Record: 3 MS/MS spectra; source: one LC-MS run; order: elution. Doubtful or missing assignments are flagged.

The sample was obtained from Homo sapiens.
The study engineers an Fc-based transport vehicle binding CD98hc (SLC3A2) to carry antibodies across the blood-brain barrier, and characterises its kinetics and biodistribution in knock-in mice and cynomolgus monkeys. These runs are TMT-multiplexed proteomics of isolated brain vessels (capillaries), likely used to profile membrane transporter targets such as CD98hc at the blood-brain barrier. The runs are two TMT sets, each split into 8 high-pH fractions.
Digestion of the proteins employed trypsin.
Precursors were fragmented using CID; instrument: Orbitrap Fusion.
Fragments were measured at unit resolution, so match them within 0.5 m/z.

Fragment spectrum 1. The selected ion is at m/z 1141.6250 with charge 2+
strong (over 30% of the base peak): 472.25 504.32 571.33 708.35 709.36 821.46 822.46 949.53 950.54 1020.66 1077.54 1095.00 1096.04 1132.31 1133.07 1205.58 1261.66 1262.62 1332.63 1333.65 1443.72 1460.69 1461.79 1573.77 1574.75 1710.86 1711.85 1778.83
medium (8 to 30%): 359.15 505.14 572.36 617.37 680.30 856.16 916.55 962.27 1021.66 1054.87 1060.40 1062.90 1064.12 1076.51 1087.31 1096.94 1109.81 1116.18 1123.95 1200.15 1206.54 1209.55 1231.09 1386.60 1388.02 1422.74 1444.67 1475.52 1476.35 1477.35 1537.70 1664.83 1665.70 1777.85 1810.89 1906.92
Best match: [TMT6plex]-EIVHIQAGQ[Deamidated]C[Carbamidomethyl]GNQIGAK[TMT6plex], 0.60; or [TMT6plex]-EIVHIQAGQC[Carbamidomethyl]GNQIGAK[TMT6plex] at M+1, 0.15; or [TMT6plex]-EIVHIQ[Deamidated]AGQC[Carbamidomethyl]GNQIGAK[TMT6plex], 0.05
Fragment matches (best match): 504.32 y3, 617.37 y4, 916.55 y7, 1076.51 y8, 1205.58 y9, 1262.62 y10, 1333.65 y11, 1461.79 y12, 1574.75 y13, 1711.85 y14, 1810.89 y15, 359.15 b1, 472.25 b2, 571.33 b3, 708.35 b4, 821.46 b5, 949.53 b6, 1020.66 b7, 1077.54 b8, 1537.70 b12, 1665.70 b13, 1778.83 b14, 1906.92 b16, 680.30 a4, 1133.07 precursor-H2O++, 505.14 y3 13C, 572.36 b3 13C, 709.36 b4 13C, 822.46 b5 13C, 950.54 b6 13C, 1021.66 b7 13C

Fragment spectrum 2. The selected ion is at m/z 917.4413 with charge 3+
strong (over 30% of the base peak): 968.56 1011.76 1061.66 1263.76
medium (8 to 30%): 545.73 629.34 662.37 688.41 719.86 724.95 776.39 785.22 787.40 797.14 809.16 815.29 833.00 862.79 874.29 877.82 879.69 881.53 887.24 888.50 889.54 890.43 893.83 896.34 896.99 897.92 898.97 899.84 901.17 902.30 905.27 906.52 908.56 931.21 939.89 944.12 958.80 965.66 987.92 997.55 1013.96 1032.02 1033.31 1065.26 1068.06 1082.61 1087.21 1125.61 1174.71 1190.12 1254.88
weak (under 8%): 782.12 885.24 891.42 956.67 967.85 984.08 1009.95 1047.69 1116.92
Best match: SHFEQWGTLTDC[Carbamidomethyl]VVMRDPNTK[TMT6plex], 0.99
Fragment matches: 688.41 y4, 724.95 y10++, 833.00 y12++, 939.89 y14++, 968.56 y15++, 1061.66 y16++, 1125.61 y17++, 1190.12 y18++, 1263.76 y19++, 629.34 b5, 815.29 b6, 896.34 b15++, 1032.02 b17++

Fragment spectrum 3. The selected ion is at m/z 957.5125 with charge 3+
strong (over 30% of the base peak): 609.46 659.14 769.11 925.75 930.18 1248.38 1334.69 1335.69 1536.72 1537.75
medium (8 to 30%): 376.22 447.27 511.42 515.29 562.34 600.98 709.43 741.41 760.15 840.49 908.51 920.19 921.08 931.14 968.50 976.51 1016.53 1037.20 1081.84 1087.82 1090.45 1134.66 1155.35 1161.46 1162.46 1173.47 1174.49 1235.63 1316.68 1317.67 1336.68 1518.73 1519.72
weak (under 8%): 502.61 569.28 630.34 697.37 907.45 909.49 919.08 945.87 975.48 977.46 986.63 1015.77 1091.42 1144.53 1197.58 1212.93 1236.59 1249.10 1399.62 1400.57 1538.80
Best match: [TMT6plex]-GSQQYR[Deamidated]ALTVPELTQQMFDAK[TMT6plex], 0.85
Fragment matches: 376.22 y1, 447.27 y2, 562.34 y3, 709.43 y4, 840.49 y5, 968.50 y6, 1197.58 y8, 1536.72 y11, 769.11 y11++, 925.75 y14++, 1249.10 y19++, 630.34 b4, 511.42 b7++, 1134.66 b8, 1235.63 b9, 1334.69 b10, 1016.53 b16++, 1081.84 b17++, 1155.35 b18++, 1248.38 b20++, 1518.73 y11-H2O, 1316.68 b10-H2O, 1236.59 b9 13C, 1317.67 b10-H2O 13C, 1335.69 b10 13C, 1519.72 y11-H2O 13C, 1537.75 y11 13C